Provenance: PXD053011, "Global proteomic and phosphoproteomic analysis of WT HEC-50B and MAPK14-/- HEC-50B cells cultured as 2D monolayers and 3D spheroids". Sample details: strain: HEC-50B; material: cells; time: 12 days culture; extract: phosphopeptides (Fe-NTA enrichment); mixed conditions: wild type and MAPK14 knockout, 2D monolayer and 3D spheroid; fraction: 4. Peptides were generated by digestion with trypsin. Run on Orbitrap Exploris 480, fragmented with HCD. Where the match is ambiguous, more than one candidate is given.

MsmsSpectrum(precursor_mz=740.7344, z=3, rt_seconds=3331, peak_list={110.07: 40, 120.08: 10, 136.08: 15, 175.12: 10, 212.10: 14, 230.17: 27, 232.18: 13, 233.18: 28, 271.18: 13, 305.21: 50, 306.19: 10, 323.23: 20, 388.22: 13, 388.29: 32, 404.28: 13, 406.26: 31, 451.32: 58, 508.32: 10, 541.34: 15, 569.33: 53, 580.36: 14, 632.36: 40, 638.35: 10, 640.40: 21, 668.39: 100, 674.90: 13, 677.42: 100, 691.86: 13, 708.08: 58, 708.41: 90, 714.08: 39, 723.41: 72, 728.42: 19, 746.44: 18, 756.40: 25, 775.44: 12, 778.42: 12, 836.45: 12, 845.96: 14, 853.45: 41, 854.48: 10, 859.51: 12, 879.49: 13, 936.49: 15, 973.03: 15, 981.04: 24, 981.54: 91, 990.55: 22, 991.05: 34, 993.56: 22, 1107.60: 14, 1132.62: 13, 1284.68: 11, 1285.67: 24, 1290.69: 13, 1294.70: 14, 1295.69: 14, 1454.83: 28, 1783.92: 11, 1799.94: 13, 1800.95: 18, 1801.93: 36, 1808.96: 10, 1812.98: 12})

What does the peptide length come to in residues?
It has 13 residues.

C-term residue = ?
Lysine, written K.

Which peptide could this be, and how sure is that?
[+304.2071]-TYVPNIDRIS[+79.9663]PEK[+304.2071]
Certainty: 99%

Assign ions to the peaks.
668.39: b3
677.42: y3
708.41: prec-H3PO4+++ isotope
723.41: b10-H3PO4++
708.08: prec-H3PO4+++
451.32: y1
569.33: b2
305.21: whole tag
632.36: b8++
406.26: b1
1454.83: y10-H3PO4
640.40: a3
746.44: y4-H3PO4
541.34: a2
136.08: imm Y
212.10: int PN
580.36: y2
1107.60: b7
879.49: b5
836.45: b12-H3PO4++
508.32: y6-H3PO4++

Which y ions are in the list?
y1, y2 and y3.

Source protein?
Microtubule-associated tumor suppressor 1 (MTUS1, Q9ULD2), residues 654 to 666.

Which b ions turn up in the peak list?
b1, b2, b3, b5, b7 and b8.

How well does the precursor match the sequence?
Error in ppm: -1.6 (calculated m/z 740.7356).